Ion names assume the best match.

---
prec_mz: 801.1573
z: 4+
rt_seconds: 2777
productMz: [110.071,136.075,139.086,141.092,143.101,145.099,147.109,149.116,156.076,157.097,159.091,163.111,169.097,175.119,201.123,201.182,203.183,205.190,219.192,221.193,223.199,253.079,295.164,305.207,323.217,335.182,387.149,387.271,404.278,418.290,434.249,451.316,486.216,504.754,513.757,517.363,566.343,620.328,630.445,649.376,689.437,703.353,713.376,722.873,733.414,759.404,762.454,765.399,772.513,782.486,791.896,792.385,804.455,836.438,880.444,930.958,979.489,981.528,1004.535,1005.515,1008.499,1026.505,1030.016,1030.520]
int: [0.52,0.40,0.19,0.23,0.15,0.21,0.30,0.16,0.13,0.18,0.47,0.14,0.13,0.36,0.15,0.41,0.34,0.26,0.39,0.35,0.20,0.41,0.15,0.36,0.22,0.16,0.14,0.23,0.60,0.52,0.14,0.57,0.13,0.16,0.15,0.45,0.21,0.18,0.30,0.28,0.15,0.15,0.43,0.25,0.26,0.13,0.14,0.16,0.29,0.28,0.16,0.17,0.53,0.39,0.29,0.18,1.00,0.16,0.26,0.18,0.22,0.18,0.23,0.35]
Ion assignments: 979.489 = y(19)++, 159.091 = imm W, 175.119 = y(1), 1030.520 = y(20)++ isotope, 880.444 = y(17)++, 1004.535 = y(10), 387.271 = y(3), 1030.016 = y(20)++, 930.958 = y(18)++, 1026.505 = b(11)-H2O, 295.164 = y(5)++
What it could be:
1) LPSSDVSVGTTVTPTGWGRPSDSASGISDVLR - probable
Chemical formula: C136H221N39O50 | Precursor mass error: +1.6 ppm | Bonds covered: 8 of 31 | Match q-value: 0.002 | Order not fixed by the main ion series: L1-V12, G16-D22, S23-I27, S28-D29, V30-L31

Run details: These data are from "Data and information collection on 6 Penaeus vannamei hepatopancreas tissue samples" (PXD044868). The sample material stems from Penaeus vannamei. The sample: material: hepatopancreas; treatment: white spot syndrome virus infection; time: 12 h post infection. Peptides were produced with trypsin as the protease. Instrument used: Q Exactive HF.